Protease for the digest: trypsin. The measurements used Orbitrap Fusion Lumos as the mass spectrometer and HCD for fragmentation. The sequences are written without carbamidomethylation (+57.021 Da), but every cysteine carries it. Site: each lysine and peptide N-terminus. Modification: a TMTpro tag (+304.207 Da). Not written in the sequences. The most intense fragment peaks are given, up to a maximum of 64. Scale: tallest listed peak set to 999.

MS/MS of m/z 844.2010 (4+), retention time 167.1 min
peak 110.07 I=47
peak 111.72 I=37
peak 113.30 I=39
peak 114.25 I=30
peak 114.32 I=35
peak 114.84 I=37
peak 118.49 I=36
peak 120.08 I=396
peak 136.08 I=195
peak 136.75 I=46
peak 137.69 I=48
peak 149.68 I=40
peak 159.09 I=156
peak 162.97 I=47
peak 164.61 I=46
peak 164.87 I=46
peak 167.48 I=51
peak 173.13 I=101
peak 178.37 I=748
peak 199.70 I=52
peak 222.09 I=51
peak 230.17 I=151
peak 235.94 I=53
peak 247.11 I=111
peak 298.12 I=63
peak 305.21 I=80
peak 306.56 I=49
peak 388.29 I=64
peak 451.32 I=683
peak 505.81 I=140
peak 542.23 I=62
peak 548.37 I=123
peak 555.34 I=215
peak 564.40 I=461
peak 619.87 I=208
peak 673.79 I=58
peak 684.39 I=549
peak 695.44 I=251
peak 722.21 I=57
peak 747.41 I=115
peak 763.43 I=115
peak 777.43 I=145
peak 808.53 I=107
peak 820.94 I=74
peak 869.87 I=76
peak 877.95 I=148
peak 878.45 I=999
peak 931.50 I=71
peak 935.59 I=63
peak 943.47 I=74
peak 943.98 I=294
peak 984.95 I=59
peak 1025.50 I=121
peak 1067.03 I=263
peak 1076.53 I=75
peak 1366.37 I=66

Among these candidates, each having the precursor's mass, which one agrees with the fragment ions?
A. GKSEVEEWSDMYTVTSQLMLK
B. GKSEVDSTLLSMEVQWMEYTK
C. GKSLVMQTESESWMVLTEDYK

A
Compare the matched b and y ions: 13 for A, 4 for B and 1 for C.

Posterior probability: 0.99
Peak identities: 136.08 immonium Y, 159.09 immonium W, 305.21 cleaved tag, 451.32 y1, 505.81 b4^2+, 555.34 b5^2+, 564.40 y2, 619.87 b6^2+, 684.39 b7^2+, 695.44 y3, 777.43 b8^2+, 808.53 y4, 820.94 b9^2+, 878.45 b10^2+, 943.98 b11^2+, 1025.50 b12^2+, 1067.03 b13-18^2+